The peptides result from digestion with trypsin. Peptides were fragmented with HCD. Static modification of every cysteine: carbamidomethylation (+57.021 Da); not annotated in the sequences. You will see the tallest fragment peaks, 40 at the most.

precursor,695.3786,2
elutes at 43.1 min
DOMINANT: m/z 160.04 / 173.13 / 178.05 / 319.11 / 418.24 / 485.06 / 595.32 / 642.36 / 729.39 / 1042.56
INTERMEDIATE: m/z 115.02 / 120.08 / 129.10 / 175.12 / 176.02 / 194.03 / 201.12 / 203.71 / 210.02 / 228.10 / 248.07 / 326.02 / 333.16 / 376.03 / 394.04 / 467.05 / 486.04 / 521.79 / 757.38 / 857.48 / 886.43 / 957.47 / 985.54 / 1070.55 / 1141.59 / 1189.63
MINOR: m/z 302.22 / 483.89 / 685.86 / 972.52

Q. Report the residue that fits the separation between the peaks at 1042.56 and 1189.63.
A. The gap is 147.07, which matches phenylalanine (F), residue mass 147.07.

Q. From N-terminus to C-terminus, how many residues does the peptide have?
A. Residue count: 14.

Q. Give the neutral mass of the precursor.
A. Evaluating 2 × (m/z − 1.00728) gives 1388.743 Da.

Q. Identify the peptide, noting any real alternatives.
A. SIFGGAKPVDTAAR
Certainty: 0.99

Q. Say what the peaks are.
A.
- y1, 175.12
- y4, 418.24
- y7, 729.39
- y10, 985.54
- y11, 1042.56
- y11 2+, 521.79
- y12, 1189.63
- y12 2+, 595.32
- b2, 201.12
- b9, 857.48
- b10, 972.52
- a2, 173.13
- FGGA internal, 333.16
- immonium F, 120.08

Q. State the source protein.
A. Eukaryotic translation initiation factor 4B (EIF4B, P23588), residues 359 to 372.